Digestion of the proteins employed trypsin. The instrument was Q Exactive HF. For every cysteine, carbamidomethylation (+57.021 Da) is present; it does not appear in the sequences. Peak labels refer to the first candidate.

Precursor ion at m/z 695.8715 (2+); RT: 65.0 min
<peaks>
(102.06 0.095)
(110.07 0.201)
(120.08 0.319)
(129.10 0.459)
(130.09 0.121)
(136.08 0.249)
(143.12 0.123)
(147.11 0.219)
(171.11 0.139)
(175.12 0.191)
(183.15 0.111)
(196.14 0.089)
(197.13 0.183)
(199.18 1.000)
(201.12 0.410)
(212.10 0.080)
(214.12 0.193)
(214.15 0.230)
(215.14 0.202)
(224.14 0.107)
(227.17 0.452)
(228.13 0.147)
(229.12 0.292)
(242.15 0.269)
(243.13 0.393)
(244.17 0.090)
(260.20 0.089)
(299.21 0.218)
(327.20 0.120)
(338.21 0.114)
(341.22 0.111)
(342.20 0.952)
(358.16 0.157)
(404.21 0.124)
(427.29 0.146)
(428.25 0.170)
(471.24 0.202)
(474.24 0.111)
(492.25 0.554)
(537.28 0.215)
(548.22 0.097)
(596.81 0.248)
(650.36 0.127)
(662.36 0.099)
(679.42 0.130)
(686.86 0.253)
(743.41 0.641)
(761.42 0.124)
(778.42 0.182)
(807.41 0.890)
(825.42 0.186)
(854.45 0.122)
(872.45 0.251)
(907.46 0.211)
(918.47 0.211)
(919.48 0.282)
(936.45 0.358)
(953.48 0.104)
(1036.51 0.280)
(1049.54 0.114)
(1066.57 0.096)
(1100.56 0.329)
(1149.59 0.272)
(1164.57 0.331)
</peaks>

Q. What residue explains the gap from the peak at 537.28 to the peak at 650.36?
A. The residue mass of leucine or isoleucine (L/I) is 113.08, which matches the gap of 113.08.

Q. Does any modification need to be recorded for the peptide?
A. No modification to report.

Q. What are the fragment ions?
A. y1 175.12, y4 537.28, y5 650.36, y6 778.42, y7 907.46, y8 1036.51, y9 1149.59, b2 242.15, b2-H2O 224.14, b3-NH3 338.21, a2 214.15, precursor-H2O 2+ 686.86, Imm-E 102.06, Imm-F 120.08

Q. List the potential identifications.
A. QLLEEQITNFR
Match confidence: 99%
Alternatives: none

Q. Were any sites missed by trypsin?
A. No.

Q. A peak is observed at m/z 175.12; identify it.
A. That's y1 at m/z 175.12, in other words the last residue (R), charge 1+.

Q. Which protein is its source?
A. Calcium-dependent secretion activator (A0A7M7J6G4), residues 872 to 882; number of other genes with the same peptide: 1.

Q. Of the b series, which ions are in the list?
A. b2.